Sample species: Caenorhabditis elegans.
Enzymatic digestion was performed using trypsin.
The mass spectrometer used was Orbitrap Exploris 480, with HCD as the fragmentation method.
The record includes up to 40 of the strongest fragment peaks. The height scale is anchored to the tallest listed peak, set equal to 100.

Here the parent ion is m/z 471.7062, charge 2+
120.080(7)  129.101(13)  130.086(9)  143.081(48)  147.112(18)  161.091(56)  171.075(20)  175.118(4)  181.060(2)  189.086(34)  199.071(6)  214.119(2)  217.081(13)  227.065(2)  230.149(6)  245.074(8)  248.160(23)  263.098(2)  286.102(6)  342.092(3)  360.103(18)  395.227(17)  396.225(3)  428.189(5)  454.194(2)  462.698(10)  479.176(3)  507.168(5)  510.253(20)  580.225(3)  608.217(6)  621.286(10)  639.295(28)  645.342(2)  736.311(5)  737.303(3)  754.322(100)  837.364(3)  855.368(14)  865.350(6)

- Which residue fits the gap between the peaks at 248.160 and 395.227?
  It works out to 147.067, which fits phenylalanine (F) (residue mass 147.068).

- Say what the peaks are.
  147.112 is y1+; 248.160 is y2+; 395.227 is y3+; 510.253 is y4+; 639.295 is y5+; 754.322 is y6+; 855.368 is y7+; 428.189 is y7++; 189.086 is b2+; 129.101 is y1-H2O+; 130.086 is y1-NH3+; 230.149 is y2-H2O+; 621.286 is y5-H2O+; 736.311 is y6-H2O+; 837.364 is y7-H2O+; 171.075 is b2-H2O+; 286.102 is b3-H2O+; 161.091 is a2+; 462.698 is p-H2O++; 199.071 is internal TD-H2O; 217.081 is internal TD; 227.065 is internal DE-H2O; 245.074 is internal DE; 342.092 is internal DED-H2O; 360.103 is internal DED; 507.168 is internal DEDF; 120.080 is imm(F)

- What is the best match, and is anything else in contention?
  - STDEDFTK, probability 99%

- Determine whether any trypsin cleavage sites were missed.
  No, none.

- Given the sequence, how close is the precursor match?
  Theory gives m/z 471.7062; the error is then 0.0 ppm.

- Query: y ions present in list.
  y1, y2, y3, y4, y5, y6 and y7.

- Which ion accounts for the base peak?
  The peak at m/z 754.322 belongs to y6+, i.e. the last 6 residues (DEDFTK), charge 1+.